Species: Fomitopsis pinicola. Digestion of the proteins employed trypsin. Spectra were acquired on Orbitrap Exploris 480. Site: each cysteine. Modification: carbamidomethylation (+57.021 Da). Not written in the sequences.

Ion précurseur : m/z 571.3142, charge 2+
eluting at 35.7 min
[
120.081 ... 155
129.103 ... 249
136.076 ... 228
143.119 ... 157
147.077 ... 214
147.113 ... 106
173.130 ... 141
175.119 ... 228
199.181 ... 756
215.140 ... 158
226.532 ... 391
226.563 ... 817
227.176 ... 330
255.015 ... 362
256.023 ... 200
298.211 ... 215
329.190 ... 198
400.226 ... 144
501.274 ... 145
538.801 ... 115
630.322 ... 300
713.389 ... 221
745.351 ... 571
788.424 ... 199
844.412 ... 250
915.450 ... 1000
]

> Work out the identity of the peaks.
175.119 (y1); 199.181 (a2); 227.176 (b2); 298.211 (b3); 329.190 (y3); 400.226 (y4); 501.274 (y5); 630.322 (y6); 745.351 (y7); 844.412 (y8); 915.450 (y9)

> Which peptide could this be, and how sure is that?
LIAVDETAPGR [very strong]